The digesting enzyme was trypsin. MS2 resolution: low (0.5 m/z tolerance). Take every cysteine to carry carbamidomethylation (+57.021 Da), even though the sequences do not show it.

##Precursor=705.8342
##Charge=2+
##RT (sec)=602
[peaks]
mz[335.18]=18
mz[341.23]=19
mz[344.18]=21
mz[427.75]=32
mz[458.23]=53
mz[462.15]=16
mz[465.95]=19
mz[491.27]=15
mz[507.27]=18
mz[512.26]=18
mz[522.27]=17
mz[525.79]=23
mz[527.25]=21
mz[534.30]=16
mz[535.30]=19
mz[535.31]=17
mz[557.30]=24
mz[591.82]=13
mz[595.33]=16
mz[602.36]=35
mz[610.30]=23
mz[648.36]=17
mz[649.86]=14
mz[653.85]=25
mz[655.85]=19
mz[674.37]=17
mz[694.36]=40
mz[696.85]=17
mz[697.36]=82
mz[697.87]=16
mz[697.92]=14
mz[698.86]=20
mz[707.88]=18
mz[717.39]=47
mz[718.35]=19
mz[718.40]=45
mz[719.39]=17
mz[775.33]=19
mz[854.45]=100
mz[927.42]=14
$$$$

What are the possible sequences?
DLDNVHDENIAR
Est. probability: 0.99

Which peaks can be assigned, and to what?
602.36  y_5
717.39  y_6
854.45  y_7
427.75  y_7 2+
534.30  y_9 2+
591.82  y_10 2+
648.36  y_11 2+
344.18  b_3
458.23  b_4
557.30  b_5
694.36  b_6
341.23  y_3-H2O
696.85  parent-H2O 2+
718.35  y_6 iso1

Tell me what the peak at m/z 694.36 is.
What appears at m/z 694.36 is b_6, namely the first 6 residues (DLDNVH), charge 1+.

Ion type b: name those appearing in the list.
b3, b4, b5 and b6.

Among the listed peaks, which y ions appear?
y5, y6, y7, y9, y10 and y11.